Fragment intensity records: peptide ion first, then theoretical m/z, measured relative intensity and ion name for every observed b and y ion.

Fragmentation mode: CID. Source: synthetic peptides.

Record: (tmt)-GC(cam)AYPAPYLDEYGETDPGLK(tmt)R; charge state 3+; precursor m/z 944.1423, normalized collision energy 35
400.271 : 100% <y5^2>
447.222 : 2% <b2>
457.785 : 1% <y6^2>
508.309 : 2% <y7^2>
518.259 : 5% <b3>
601.341 : 3% <y9^2>
645.461 : 3% <y3>
681.323 : 19% <b4>
682.872 : 8% <y10^2>
702.482 : 2% <y4>
747.393 : 12% <y11^2>
778.376 : 4% <b5>
799.535 : 24% <y5>
804.907 : 2% <y12^2>
849.413 : 13% <b6>
861.449 : 4% <y13^2>
914.562 : 3% <y6>
991.507 : 9% <y15^2>
1027.026 : 2% <y16^2>
1075.552 : 11% <y17^2>
1109.529 : 3% <b8>
1144.652 : 4% <y8>
1157.084 : 2% <y18^2>
1201.674 : 3% <y9>
1222.613 : 4% <b9>
1272.618 : 2% <y20^2>
1328.654 : 8% <b20^2>
1337.640 : 16% <b10>
1466.682 : 3% <b11>
1493.780 : 2% <y11>
1608.807 : 2% <y12>
1629.746 : 2% <b12>
1815.810 : 2% <b14>

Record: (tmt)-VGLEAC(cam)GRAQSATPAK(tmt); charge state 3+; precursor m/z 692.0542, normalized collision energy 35
272.686 : 4% <y3^2>
323.210 : 1% <y4^2>
329.239 : 13% <b1>
358.729 : 1% <y5^2>
376.276 : 25% <y1>
386.260 : 11% <b2>
447.313 : 8% <y2>
499.344 : 13% <b3>
536.792 : 16% <b8^2>
544.366 : 68% <y3>
572.311 : 4% <b9^2>
579.843 : 2% <y9^2>
608.354 : 9% <y10^2>
628.387 : 40% <b4>
636.340 : 11% <b10^2>
645.413 : 32% <y4>
679.856 : 9% <b11^2>
699.424 : 9% <b5>
715.375 : 13% <b12^2>
716.450 : 20% <y5>
723.888 : 66% <y12^2>
765.898 : 36% <b13^2>
788.409 : 25% <y13^2>
803.482 : 14% <y6>
814.425 : 3% <b14^2>
844.951 : 8% <y14^2>
849.943 : 10% <b15^2>
859.455 : 18% <b6>
873.462 : 100% <y15^2>
916.476 : 5% <b7>
931.541 : 4% <y7>
1002.578 : 10% <y8>
1072.577 : 2% <b8>
1143.614 : 1% <b9>
1158.679 : 1% <y9>
1271.673 : 2% <b10>
1358.705 : 1% <b11>
1375.731 : 1% <y11>
1429.742 : 2% <b12>
1530.790 : 4% <b13>

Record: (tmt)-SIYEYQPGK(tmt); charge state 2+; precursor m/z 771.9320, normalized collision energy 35
317.202 : 10% <b1>
376.276 : 15% <y1>
430.286 : 15% <b2>
433.297 : 5% <y2>
530.350 : 100% <y3>
593.350 : 16% <b3>
658.409 : 8% <y4>
722.392 : 39% <b4>
821.472 : 27% <y5>
885.456 : 27% <b5>
950.514 : 14% <y6>
1013.514 : 83% <b6>
1113.578 : 27% <y7>
1167.588 : 5% <b8>
1226.662 : 8% <y8>

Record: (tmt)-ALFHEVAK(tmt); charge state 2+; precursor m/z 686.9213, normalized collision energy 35
301.207 : 41% <b1>
376.276 : 37% <y1>
406.745 : 8% <y5^2>
414.291 : 70% <b2>
447.313 : 61% <y2>
463.768 : 1% <b6^2>
480.279 : 4% <y6^2>
499.287 : 6% <b7^2>
536.821 : 5% <y7^2>
546.381 : 73% <y3>
561.360 : 81% <b3>
675.424 : 53% <y4>
698.419 : 28% <b4>
812.483 : 100% <y5>
827.461 : 66% <b5>
926.530 : 39% <b6>
959.551 : 61% <y6>
997.567 : 26% <b7>
1072.635 : 28% <y7>

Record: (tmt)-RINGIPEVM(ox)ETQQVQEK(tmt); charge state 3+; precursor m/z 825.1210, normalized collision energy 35
335.714 : 5% <b4^2>
376.276 : 37% <y1>
386.271 : 7% <b1>
392.256 : 5% <b5^2>
440.782 : 2% <b6^2>
499.355 : 5% <b2>
505.318 : 60% <y2>
554.837 : 16% <b8^2>
613.398 : 7% <b3>
628.355 : 9% <b9^2>
633.377 : 100% <y3>
670.420 : 7% <b4>
683.348 : 2% <y9^2>
692.876 : 23% <b10^2>
732.445 : 77% <y4>
743.400 : 21% <b11^2>
783.504 : 65% <b5>
797.403 : 7% <y11^2>
807.430 : 33% <b12^2>
845.930 : 60% <y12^2>
860.504 : 42% <y5>
871.459 : 72% <b13^2>
880.557 : 5% <b6>
902.472 : 2% <y13^2>
920.993 : 56% <b14^2>
930.982 : 28% <y14^2>
985.022 : 23% <b15^2>
988.004 : 2% <y15^2>
988.562 : 26% <y6>
1009.599 : 9% <b7>
1049.544 : 19% <b16^2>
1089.610 : 23% <y7>
1108.668 : 7% <b8>
1218.653 : 9% <y8>
1255.703 : 2% <b9>
1365.688 : 5% <y9>
1384.746 : 2% <b10>
1464.757 : 5% <y10>
1485.793 : 2% <b11>
1690.852 : 2% <y12>
1860.957 : 7% <y14>

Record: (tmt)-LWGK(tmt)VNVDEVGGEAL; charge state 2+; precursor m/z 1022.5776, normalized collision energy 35
343.254 : 6% <b1>
389.203 : 1% <y4>
446.225 : 2% <y5>
529.334 : 2% <b2>
545.293 : 2% <y6>
586.355 : 4% <b3>
628.400 : 6% <b7^2>
674.336 : 2% <y7>
685.913 : 53% <b8^2>
729.904 : 3% <y12^2>
750.435 : 35% <b9^2>
758.414 : 4% <y13^2>
789.362 : 5% <y8>
799.969 : 30% <b10^2>
828.480 : 14% <b11^2>
851.454 : 3% <y14^2>
856.990 : 12% <b12^2>
888.431 : 4% <y9>
921.512 : 86% <b13^2>
943.613 : 20% <b4>
957.030 : 100% <b14^2>
1002.474 : 8% <y10>
1042.681 : 3% <b5>
1156.724 : 5% <b6>
1255.793 : 4% <b7>
1370.820 : 9% <b8>
1458.800 : 2% <y12>
1499.862 : 5% <b9>
1515.822 : 2% <y13>
1598.931 : 3% <b10>
1701.901 : 2% <y14>

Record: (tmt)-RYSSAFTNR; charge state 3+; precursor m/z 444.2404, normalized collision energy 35
175.119 : 37% <y1>
193.639 : 23% <b1^2>
269.143 : 12% <y4^2>
275.171 : 9% <b2^2>
289.162 : 16% <y2>
304.661 : 18% <y5^2>
318.687 : 11% <b3^2>
348.177 : 29% <y6^2>
362.203 : 25% <b4^2>
386.271 : 5% <b1>
390.210 : 75% <y3>
391.693 : 13% <y7^2>
397.722 : 35% <b5^2>
471.256 : 91% <b6^2>
521.780 : 55% <b7^2>
537.278 : 96% <y4>
549.335 : 3% <b2>
578.801 : 100% <b8^2>
608.315 : 48% <y5>
636.367 : 3% <b3>
695.347 : 21% <y6>
723.399 : 3% <b4>
782.379 : 9% <y7>
794.436 : 9% <b5>
941.504 : 5% <b6>
945.442 : 6% <y8>
1042.552 : 2% <b7>

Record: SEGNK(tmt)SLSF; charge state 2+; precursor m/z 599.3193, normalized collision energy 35
217.082 : 5% <b2>
253.118 : 60% <y2>
274.103 : 2% <b3>
366.202 : 9% <y3>
373.206 : 7% <b5^2>
388.146 : 6% <b4>
405.750 : 2% <y5^2>
416.722 : 12% <b6^2>
453.234 : 14% <y4>
462.771 : 4% <y6^2>
473.264 : 78% <b7^2>
491.282 : 58% <y7^2>
516.780 : 97% <b8^2>
555.803 : 9% <y8^2>
745.404 : 55% <b5>
810.492 : 16% <y5>
832.436 : 32% <b6>
924.535 : 4% <y6>
945.520 : 100% <b7>
981.557 : 13% <y7>
1032.552 : 3% <b8>